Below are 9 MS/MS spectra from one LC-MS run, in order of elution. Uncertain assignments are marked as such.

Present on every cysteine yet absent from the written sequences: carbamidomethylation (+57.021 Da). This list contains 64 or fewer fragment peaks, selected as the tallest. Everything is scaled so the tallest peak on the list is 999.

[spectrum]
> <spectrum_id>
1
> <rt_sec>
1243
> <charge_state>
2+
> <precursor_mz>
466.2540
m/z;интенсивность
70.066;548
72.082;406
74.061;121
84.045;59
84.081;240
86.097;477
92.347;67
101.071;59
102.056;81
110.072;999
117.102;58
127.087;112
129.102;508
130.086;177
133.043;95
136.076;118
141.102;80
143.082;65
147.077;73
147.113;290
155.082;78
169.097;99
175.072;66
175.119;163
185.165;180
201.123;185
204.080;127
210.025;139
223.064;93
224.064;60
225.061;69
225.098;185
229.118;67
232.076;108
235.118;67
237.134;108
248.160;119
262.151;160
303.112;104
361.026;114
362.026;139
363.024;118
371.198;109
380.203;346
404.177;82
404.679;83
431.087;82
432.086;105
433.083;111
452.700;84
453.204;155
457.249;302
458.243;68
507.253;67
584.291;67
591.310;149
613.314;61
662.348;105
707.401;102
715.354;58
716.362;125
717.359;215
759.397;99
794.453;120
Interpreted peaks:
110.072: H immonium
129.102: y_1-H2O
72.082: V immonium
457.249: prec-H2O++
147.113: y_1
84.081: K-NH3 immonium
225.098: b_2
130.086: y_1-NH3
74.061: T immonium
794.453: y_8
248.160: y_2
707.401: y_7
613.314: b_6
Possible identities: {"HSFVAAATK": 0.75}
Observed mass: 930.493 Da

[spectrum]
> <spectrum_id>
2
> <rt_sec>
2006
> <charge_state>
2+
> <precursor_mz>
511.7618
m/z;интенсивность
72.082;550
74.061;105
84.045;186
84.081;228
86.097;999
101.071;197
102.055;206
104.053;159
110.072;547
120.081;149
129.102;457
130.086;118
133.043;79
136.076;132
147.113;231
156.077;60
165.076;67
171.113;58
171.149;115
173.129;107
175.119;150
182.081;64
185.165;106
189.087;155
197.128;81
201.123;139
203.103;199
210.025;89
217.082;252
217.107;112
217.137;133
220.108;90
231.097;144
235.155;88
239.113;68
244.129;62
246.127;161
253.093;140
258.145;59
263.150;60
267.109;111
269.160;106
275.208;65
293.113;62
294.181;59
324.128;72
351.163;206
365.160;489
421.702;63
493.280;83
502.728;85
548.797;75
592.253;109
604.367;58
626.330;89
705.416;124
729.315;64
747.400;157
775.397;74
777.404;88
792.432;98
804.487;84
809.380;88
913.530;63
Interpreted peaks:
86.097: L/I immonium
129.102: y_1-H2O
147.113: y_1
84.081: K-NH3 immonium
102.055: E immonium
203.103: a_2
101.071: Q immonium
84.045: E-H2O immonium
120.081: F immonium
231.097: b_2
130.086: y_1-NH3
74.061: a_1
792.432: y_6
775.397: y_6-NH3
294.181: y_2
Possible identities: {"TEQLEQFK": 0.35}
Observed mass: 1021.509 Da

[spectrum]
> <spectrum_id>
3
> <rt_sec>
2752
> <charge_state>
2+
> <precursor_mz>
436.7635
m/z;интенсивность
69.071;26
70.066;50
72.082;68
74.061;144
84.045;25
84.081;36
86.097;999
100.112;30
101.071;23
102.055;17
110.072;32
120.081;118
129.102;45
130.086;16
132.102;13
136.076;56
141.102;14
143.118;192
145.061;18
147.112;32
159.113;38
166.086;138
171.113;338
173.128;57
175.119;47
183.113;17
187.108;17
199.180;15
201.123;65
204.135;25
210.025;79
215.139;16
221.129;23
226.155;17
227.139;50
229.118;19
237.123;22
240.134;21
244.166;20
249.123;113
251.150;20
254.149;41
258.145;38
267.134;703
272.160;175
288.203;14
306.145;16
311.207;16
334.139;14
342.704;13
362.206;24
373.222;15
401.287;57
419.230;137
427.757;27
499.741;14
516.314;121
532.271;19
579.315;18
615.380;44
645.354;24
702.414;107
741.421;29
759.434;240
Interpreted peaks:
86.097: L/I immonium
171.113: b_2
759.434: y_7
143.118: a_2
516.314: y_4
702.414: y_6
72.082: V immonium
201.123: internal DI-CO
401.287: y_3
175.119: y_1
615.380: y_5
159.113: internal SV-CO
258.145: b_3
741.421: y_7-H2O
427.757: prec-H2O++
240.134: b_3-H2O
229.118: internal DI
145.061: internal GS
187.108: internal SV
288.203: y_2
342.704: y_6-H2O++
Possible identities: {"IGSVDILR": 0.99}
Monoisotopic mass: 871.5127 Da; Precursor error: -0.3 ppm; Bond coverage: 7 of 7; From protein: Protein-glutamine gamma-glutamyltransferase 2 (TGM2, P21980); Observed mass: 871.512 Da

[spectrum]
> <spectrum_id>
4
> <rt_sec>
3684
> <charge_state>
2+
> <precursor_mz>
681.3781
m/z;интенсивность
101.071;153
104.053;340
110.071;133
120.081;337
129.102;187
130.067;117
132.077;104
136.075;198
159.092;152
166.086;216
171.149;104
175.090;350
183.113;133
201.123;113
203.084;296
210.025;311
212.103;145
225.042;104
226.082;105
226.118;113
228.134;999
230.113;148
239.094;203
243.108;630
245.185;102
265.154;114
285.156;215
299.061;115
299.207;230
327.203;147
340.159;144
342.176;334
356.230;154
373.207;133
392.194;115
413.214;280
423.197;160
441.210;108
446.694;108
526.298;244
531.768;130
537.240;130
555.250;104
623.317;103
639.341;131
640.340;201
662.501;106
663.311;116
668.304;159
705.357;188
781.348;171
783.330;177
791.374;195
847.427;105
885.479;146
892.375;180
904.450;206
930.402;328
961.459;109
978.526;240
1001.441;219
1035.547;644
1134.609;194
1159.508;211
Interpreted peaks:
228.134: b_3
1035.547: y_9
978.526: y_8
299.207: a_4
1134.609: y_10
101.071: a_2
327.203: b_4
110.071: H immonium
639.341: y_5
245.185: y_2
Possible identities: {"AGVVGPELHEQLL": 0.60}
Observed mass: 1360.742 Da

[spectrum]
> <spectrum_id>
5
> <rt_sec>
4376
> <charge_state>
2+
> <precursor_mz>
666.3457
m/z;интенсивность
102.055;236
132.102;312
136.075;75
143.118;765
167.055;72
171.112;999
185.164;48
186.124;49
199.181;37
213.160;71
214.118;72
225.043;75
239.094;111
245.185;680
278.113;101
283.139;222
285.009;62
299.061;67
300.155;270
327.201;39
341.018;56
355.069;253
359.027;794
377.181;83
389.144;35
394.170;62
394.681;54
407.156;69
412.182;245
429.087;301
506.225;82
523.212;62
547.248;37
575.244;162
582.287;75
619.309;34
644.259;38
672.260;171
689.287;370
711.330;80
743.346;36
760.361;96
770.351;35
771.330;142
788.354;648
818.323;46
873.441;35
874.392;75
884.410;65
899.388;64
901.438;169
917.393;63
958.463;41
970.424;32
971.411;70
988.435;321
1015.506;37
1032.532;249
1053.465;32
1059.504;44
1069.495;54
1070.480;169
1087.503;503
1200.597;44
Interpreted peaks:
171.112: b_2
143.118: a_2
245.185: y_2
1087.503: b_10
689.287: internal PGQEYN
988.435: b_9
132.102: y_1
300.155: b_3
1032.532: y_9
412.182: internal EPGQ
102.055: E immonium
283.139: internal PGQ
1070.480: b_10-NH3
575.244: internal PGQEY
278.113: internal YN
377.181: internal YNV
506.225: internal EYNV
711.330: b_7
582.287: b_6
874.392: b_8
136.075: Y immonium
214.118: internal NV
213.160: internal VL
971.411: b_9-NH3
407.156: internal EYN
1069.495: b_10-H2O
186.124: internal NV-CO
185.164: internal VL-CO
1200.597: b_11
1059.504: a_10
327.201: internal NVL
1015.506: y_9-NH3
389.144: internal EYN-H2O
970.424: b_9-H2O
Possible identities: {"GLEPGQEYNVLL": 0.99}
Monoisotopic mass: 1330.6769 Da; Precursor error: -0.0 ppm; Bond coverage: 8 of 11; From protein: Tenascin (TNC, P24821); Observed mass: 1330.677 Da

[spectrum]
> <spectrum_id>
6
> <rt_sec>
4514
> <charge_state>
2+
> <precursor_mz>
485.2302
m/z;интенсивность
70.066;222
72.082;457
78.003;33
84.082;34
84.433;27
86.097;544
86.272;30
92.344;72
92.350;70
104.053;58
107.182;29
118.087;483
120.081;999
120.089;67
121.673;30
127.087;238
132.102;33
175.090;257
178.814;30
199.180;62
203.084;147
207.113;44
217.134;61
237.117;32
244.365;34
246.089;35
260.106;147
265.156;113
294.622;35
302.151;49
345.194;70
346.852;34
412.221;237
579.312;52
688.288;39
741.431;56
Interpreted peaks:
120.081: F immonium
86.097: L/I immonium
118.087: y_1
72.082: V immonium
175.090: a_2
260.106: b_3
203.084: b_2
265.156: y_2
104.053: M immonium
302.151: internal MGI
688.288: b_7-NH3
246.089: internal MN
Possible identities: {"AMGIMNSFV": 0.95}
Monoisotopic mass: 968.4460 Da; Precursor error: -0.1 ppm; Bond coverage: 4 of 8; Observed mass: 968.446 Da

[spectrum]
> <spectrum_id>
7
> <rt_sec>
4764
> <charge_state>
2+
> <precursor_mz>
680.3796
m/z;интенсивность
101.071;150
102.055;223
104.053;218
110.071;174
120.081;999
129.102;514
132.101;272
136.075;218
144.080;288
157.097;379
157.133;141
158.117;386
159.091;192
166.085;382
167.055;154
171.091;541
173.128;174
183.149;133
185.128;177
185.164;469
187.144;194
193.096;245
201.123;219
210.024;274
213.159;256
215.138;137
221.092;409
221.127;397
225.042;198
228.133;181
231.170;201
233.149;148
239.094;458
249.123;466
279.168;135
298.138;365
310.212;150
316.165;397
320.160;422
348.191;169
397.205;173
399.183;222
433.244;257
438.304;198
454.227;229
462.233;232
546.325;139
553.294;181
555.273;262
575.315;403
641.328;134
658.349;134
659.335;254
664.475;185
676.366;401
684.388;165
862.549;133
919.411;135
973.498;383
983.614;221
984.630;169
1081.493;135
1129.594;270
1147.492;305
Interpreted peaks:
120.081: F immonium
249.123: b_2
575.315: b_5
676.366: b_6
221.127: a_2
973.498: b_9
298.138: internal PAE
132.101: y_1
1129.594: b_11
213.159: y_2-H2O
659.335: b_6-NH3
462.233: b_4
454.227: internal PAEVG
102.055: E immonium
231.170: y_2
553.294: internal PAEVGV
397.205: internal PAEV
348.191: b_3
684.388: y_7
658.349: b_6-H2O
Possible identities: {"TFVNITPAEVGVL": 0.99}
Monoisotopic mass: 1358.7446 Da; Precursor error: +0.1 ppm; Bond coverage: 8 of 12; From protein: Profilin-1 (PFN1, P07737); Observed mass: 1358.745 Da

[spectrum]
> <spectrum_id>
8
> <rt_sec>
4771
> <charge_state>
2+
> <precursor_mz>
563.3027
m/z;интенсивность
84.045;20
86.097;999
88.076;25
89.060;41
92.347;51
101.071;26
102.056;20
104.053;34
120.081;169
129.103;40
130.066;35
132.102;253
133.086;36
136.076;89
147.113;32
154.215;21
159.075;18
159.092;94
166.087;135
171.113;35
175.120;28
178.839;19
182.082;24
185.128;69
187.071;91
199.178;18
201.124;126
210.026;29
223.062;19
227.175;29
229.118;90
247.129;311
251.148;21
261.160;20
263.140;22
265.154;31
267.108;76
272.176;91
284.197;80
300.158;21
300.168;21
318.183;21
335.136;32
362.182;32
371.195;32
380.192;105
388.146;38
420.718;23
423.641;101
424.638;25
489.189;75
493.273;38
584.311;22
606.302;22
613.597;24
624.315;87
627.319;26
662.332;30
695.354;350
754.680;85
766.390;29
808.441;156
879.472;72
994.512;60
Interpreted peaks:
86.097: L/I immonium
695.354: b_6
247.129: y_2
132.102: y_1
808.441: b_7
380.192: b_3
187.071: internal AD
229.118: y_2-H2O
624.315: b_5
267.108: b_2
879.472: b_8
185.128: internal AL
994.512: b_9
493.273: b_4
104.053: M immonium
371.195: internal ALAD
362.182: b_3-H2O
227.175: internal LL
606.302: b_5-H2O
251.148: internal HL
300.158: y_3-H2O
84.045: E-H2O immonium
102.056: a_1
159.075: internal AD-CO
199.178: internal LL-CO
Possible identities: {"EHLLMALADL": 0.98}
Monoisotopic mass: 1124.5900 Da; Precursor error: +0.8 ppm; Bond coverage: 8 of 9; From protein: Basement membrane-specific heparan sulfate proteoglycan core protein (HSPG2, P98160); Observed mass: 1124.591 Da

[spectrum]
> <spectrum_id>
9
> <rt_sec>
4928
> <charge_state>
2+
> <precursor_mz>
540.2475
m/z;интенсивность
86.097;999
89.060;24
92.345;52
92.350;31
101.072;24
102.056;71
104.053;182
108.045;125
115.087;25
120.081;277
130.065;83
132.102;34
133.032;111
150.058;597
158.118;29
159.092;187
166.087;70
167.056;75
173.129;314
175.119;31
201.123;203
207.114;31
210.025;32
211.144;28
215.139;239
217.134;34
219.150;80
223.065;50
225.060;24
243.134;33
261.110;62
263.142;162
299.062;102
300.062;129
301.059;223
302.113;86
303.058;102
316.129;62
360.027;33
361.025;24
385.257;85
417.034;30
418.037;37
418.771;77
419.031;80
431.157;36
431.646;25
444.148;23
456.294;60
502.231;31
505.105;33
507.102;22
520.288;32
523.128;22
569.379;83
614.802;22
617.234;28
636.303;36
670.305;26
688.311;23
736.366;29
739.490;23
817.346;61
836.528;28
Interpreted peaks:
86.097: L/I immonium
150.058: y_1
173.129: a_2
215.139: internal EL-CO
201.123: b_2
159.092: W immonium
104.053: M immonium
263.142: y_2
302.113: internal WD
102.056: E immonium
316.129: internal WE
817.346: b_6
431.157: internal DWE
243.134: internal EL
502.231: b_4
617.234: internal WDWE
670.305: b_5-H2O
688.311: b_5
Possible identities: {"TVWDWELM": 0.98}
Monoisotopic mass: 1078.4794 Da; Precursor error: +1.0 ppm; Bond coverage: 5 of 7; From protein: Endoplasmin (HSP90B1, P14625); Observed mass: 1078.480 Da

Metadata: Species: Homo sapiens. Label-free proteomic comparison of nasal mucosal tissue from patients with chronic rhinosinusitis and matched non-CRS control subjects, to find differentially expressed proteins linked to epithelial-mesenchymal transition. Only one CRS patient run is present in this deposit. The proteins underwent trypsin digestion. Acquisition details: instrument Q Exactive HF, fragmentation HCD.